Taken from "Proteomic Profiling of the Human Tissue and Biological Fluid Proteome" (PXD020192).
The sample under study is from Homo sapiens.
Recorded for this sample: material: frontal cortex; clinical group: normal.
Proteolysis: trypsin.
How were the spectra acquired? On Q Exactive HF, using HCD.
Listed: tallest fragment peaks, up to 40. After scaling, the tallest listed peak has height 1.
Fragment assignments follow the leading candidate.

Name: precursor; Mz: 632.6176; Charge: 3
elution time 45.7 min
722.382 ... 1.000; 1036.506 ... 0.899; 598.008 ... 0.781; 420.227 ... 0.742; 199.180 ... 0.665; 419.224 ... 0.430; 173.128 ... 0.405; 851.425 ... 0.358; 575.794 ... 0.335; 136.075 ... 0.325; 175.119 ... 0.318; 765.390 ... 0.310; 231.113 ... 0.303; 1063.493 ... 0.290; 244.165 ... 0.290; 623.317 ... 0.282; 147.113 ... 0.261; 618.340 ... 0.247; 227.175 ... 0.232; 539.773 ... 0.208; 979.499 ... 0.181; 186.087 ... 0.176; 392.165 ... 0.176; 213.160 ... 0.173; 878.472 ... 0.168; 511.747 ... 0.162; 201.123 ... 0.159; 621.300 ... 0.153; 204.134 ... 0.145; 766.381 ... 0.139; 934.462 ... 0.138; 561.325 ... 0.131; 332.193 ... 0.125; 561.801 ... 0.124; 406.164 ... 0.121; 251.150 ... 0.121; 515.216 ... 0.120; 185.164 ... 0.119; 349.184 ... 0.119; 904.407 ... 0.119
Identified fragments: y1 +K at 147.113; y2 +P at 244.165; y5++ +VSA at 251.150; imm Y at 136.075
Putative peptide: DSGEYHC[+57.0215]VYHFVSAPK, probability 0.30 or ISDNGPYEC[+57.0215]HVGIYDR as its M+1 isotope, probability 0.30